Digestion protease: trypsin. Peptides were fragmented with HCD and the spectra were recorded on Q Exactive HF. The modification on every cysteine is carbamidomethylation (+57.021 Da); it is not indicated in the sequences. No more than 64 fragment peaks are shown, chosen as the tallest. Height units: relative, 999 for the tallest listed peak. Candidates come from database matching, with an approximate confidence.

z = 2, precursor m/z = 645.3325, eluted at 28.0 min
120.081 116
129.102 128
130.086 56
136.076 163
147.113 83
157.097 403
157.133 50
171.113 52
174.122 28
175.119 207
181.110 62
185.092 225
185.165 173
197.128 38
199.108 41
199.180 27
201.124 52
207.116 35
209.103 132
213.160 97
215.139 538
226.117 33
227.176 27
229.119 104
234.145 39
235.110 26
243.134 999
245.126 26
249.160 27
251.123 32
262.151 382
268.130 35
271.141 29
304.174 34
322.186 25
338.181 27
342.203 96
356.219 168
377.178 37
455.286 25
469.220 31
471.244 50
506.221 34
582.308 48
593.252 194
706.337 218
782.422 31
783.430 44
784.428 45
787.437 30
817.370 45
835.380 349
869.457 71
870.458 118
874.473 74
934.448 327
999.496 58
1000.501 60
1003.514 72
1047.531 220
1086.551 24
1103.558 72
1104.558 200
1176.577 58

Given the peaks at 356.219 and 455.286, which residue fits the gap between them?
Observed difference: 99.067. Matching residue: valine (V). Residue mass: 99.068.

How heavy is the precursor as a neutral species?
In daltons, 1288.650, from (m/z − 1.00728) × 2.

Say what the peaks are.
y1 = 175.119, int IV-CO = 185.165, int IS = 201.124, int IV = 213.160, a2 = 215.139, int VE = 229.119, b2 = 243.134, y2-NH3 = 245.126, y2 = 262.151, int EIV = 342.203, b3 = 356.219, y3 = 377.178, b4 = 455.286, int EIVE = 471.244, y4 = 506.221, y5 = 593.252, y6 = 706.337, y7-H2O = 817.370, y7 = 835.380, y8 = 934.448, y9 = 1047.531, y10 = 1176.577

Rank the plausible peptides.
IEIVEISEDSR
Reliability: 0.99

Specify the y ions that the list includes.
y1, y2, y3, y4, y5, y6, y7, y8, y9 and y10.

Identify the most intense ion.
Peak m/z 243.134 -> b2: the first 2 residues (IE), charge 1+.